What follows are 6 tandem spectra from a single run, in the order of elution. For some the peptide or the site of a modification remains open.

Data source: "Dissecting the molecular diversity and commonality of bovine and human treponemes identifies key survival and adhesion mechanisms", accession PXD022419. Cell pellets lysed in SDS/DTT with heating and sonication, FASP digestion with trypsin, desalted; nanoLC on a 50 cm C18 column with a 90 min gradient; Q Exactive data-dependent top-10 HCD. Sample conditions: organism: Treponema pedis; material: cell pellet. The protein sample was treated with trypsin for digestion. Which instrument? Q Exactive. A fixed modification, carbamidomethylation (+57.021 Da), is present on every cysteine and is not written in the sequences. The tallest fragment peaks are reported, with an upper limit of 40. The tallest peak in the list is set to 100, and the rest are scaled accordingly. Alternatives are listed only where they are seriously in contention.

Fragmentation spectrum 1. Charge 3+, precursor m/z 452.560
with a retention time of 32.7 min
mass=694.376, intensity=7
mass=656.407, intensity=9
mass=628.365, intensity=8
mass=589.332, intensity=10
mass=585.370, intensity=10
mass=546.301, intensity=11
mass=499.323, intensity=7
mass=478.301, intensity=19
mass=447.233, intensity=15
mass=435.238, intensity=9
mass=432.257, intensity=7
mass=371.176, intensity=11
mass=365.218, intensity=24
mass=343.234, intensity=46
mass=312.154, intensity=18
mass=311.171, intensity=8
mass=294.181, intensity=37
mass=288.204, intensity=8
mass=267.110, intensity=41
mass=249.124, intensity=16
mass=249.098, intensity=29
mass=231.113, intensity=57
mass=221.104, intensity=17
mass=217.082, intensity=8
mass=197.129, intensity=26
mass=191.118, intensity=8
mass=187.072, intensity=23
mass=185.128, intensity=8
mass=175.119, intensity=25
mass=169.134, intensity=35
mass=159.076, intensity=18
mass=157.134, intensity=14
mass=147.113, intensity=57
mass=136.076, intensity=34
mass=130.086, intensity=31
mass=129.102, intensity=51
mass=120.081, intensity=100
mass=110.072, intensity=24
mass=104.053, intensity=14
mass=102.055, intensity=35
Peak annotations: no assignments
Peptide: no reliable match

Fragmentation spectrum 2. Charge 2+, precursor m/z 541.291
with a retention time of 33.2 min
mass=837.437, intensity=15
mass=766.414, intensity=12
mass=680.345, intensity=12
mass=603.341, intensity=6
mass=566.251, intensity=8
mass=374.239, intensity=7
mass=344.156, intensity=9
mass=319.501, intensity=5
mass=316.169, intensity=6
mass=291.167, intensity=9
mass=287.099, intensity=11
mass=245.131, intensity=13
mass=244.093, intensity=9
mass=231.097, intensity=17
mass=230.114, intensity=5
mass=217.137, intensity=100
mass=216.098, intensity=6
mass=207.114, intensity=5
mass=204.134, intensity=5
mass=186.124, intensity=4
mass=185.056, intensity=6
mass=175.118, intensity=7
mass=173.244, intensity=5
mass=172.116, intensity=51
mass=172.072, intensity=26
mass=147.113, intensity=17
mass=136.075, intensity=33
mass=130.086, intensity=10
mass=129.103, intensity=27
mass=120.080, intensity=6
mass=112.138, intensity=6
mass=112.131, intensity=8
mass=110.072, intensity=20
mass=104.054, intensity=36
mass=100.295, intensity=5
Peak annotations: [(147.113, "y1+"), (374.239, "y3+"), (603.341, "y5+"), (766.414, "y6+"), (837.437, "y7+"), (245.131, "b2+"), (316.169, "b3+"), (129.103, "y1-H2O+"), (130.086, "y1-NH3+"), (217.137, "a2+"), (230.114, "internal TQ"), (344.156, "internal TQN"), (104.054, "Imm-M"), (136.075, "Imm-Y")]
Peptide: MLAYTQNIK
Match confidence: 85%
Alternatives: another sequence or form, 15%
PTMs: none
Explained intensity: 56%
Backbone bonds with an ion: 5 of 8

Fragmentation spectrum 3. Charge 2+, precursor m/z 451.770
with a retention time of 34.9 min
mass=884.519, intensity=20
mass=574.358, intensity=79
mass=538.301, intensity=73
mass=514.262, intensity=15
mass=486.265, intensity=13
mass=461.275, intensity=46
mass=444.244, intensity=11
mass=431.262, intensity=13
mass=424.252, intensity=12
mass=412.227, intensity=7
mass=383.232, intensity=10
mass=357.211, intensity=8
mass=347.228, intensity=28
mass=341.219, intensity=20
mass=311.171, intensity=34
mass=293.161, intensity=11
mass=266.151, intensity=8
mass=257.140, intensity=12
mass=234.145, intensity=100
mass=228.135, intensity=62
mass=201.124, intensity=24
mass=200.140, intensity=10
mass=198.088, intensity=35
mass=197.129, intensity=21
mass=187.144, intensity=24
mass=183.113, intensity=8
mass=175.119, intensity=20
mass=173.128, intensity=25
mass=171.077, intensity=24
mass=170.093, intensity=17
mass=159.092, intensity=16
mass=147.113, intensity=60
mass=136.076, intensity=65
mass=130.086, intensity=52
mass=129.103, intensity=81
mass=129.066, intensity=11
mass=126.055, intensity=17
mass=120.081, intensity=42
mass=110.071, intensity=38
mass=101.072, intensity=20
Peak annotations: [(147.113, "y1+"), (234.145, "y2+"), (347.228, "y3+"), (461.275, "y4+"), (574.358, "y5+"), (129.103, "y1-H2O+"), (130.086, "y1-NH3+"), (444.244, "y4-NH3+"), (198.088, "b2-H2O+"), (311.171, "b3-H2O+"), (424.252, "b4-H2O+"), (538.301, "b5-H2O+"), (101.072, "a1+"), (173.128, "internal SI-CO"), (183.113, "internal SI-H2O"), (200.140, "internal LN-CO"), (201.124, "internal SI"), (228.135, "internal LN"), (341.219, "internal ILN")]
Peptide: QSILNLSK
Match confidence: 98%
PTMs: none
Explained intensity: 65%
Backbone bonds with an ion: 5 of 7

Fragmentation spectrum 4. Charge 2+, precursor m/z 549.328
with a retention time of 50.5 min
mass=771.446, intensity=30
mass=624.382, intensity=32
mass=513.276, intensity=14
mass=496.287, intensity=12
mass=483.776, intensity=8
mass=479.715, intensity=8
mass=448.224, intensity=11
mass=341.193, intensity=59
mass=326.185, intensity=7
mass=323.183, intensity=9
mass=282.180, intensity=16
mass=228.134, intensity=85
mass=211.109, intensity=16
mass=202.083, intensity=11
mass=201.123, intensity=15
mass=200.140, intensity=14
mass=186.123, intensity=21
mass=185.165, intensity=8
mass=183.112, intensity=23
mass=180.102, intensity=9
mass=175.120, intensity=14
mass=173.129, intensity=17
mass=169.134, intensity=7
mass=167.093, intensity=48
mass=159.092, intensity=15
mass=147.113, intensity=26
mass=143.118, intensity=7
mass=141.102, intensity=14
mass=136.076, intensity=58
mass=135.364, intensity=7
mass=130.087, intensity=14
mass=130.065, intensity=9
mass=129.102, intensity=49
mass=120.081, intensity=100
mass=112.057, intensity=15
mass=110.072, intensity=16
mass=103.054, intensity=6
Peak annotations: no assignments
Peptide: no confident match

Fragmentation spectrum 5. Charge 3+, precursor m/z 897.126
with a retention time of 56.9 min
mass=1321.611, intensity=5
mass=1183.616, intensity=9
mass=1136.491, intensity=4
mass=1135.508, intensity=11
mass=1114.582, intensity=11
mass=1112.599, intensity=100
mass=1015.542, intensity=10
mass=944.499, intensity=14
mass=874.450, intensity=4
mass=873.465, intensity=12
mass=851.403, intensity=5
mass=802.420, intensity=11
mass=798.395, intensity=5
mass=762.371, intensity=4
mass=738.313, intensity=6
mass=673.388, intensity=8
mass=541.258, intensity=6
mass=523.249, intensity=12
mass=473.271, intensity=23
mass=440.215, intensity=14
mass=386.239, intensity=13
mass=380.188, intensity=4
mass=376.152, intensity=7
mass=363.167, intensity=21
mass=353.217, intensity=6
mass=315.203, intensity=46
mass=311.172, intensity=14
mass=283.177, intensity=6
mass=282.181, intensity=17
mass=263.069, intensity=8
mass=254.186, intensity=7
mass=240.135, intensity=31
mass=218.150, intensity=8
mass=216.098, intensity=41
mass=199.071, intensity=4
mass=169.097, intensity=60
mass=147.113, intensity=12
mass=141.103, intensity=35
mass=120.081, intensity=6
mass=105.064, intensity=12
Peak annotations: no assignments
Peptide: none found

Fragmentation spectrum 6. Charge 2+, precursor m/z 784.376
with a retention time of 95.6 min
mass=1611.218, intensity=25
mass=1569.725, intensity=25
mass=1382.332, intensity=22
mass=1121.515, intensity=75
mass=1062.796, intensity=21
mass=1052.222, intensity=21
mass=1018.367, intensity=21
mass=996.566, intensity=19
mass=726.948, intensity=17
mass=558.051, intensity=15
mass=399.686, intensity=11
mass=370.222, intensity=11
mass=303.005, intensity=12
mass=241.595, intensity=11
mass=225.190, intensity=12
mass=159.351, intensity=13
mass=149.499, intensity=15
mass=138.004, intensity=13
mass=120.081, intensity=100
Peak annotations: no assignments
Peptide: no confident match